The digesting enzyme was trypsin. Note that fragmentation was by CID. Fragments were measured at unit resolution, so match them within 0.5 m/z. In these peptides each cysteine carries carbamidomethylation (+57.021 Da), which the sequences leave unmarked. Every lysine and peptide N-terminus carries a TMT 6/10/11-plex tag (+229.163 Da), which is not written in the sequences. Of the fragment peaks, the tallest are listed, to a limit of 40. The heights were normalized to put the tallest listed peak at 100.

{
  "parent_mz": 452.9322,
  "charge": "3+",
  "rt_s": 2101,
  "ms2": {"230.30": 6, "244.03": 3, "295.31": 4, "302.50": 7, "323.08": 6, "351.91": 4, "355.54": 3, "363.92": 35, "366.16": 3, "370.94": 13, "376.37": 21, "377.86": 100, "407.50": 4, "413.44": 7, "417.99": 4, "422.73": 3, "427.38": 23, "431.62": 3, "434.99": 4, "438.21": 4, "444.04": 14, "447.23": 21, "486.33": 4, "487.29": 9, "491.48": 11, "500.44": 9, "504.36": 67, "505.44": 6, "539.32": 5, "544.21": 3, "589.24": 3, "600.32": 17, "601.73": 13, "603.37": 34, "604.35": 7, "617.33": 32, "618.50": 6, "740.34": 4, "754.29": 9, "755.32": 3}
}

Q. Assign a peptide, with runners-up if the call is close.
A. NCIHVQK (confident)

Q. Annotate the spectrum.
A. 370.94 = y4++, 376.37 = y1, 377.86 = b4++, 427.38 = b5++ or y5++, 447.23 = prec-H2O+++, 487.29 = y2-NH3 or b2-NH3, 491.48 = b6++, 504.36 = y2, 505.44 = y2 isotope, 600.32 = b3-NH3, 603.37 = y3, 604.35 = y3 isotope, 617.33 = b3, 618.50 = b3 isotope, 740.34 = y4, 754.29 = b4, 755.32 = b4 isotope

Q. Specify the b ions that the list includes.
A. b3, b4 and b6.

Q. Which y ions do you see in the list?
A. y1, y2, y3 and y4.

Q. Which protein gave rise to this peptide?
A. Guanine nucleotide-binding protein-like 3-like protein (Gnl3l, Q6PGG6), residues 315 to 321.

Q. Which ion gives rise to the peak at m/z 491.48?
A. The peak at m/z 491.48 belongs to b6++, i.e. the first 6 residues (NCIHVQ), charge 2+.